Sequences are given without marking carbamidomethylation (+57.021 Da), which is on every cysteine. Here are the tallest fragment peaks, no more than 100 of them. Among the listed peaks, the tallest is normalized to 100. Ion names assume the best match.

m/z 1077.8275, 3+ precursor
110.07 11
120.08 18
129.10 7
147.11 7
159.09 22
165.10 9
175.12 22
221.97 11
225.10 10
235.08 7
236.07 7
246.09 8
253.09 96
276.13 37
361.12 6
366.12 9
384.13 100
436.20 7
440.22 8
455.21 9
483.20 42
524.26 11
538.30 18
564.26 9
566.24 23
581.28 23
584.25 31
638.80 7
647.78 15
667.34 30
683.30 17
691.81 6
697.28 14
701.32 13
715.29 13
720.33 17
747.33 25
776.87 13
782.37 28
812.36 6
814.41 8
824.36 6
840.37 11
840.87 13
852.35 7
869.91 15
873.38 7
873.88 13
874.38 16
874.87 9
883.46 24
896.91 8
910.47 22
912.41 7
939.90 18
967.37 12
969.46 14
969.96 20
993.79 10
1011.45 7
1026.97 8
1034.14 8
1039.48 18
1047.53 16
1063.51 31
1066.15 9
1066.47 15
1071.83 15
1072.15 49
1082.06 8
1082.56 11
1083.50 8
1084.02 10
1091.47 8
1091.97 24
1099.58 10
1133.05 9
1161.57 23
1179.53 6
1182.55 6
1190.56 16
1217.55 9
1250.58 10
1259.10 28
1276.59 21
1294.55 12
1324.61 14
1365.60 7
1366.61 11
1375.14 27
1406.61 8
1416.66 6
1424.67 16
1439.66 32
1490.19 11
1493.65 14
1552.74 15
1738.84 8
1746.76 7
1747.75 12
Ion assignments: 110.07 (Imm-H), 159.09 (Imm-W), 175.12 (y1), 225.10 (a2), 235.08 (b2-H2O), 253.09 (b2), 366.12 (b3-H2O), 384.13 (b3), 455.21 (a4), 483.20 (b4), 524.26 (y8^2+), 538.30 (y4), 566.24 (b5-H2O), 581.28 (y9^2+), 584.25 (b5), 638.80 (y10^2+), 647.78 (b11^2+), 667.34 (y5), 683.30 (b12^2+), 697.28 (b6-H2O), 715.29 (b6), 720.33 (y11^2+), 747.33 (b13^2+), 776.87 (y12^2+), 782.37 (y6), 824.36 (a7), 840.37 (b14^2+), 840.87 (b14^2+ isotope), 852.35 (b7), 869.91 (y13^2+), 896.91 (b15^2+), 910.47 (y7), 967.37 (b8), 969.46 (y15^2+), 969.96 (y15^2+ isotope), 993.79 (y24^3+), 1026.97 (y16^2+), 1039.48 (y25^3+), 1047.53 (y8), 1071.83 (p-H2O^3+), 1072.15 (p-NH3^3+), 1133.05 (y18^2+), 1161.57 (y9), 1179.53 (b10), 1190.56 (y19^2+), 1250.58 (y20-NH3^2+), 1259.10 (y20^2+), 1276.59 (y10), 1294.55 (b11), 1324.61 (y21^2+), 1365.60 (b12), 1366.61 (y22-NH3^2+), 1375.14 (y22^2+), 1424.67 (y23^2+), 1439.66 (y11), 1490.19 (y24^2+), 1493.65 (b13), 1552.74 (y12)
Candidate: DHMVTMHDVLDAQWLYDNHKDESYLR
Match confidence: secure
Competing matches: n/a
Precursor mass error: +1.8 ppm
Bonds covered: 22 of 25
Protein's organism: Homo sapiens
Order not fixed by the main ion series: V9-L10, S23-L25

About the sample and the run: The sample analysed here came from Homo sapiens. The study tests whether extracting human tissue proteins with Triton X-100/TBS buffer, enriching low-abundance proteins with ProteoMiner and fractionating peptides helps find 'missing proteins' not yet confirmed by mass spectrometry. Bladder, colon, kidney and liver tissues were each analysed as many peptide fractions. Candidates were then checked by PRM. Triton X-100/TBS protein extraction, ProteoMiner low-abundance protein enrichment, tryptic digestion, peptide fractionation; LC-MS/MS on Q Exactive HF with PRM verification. Proteolysis was carried out with trypsin. Fragmentation = HCD.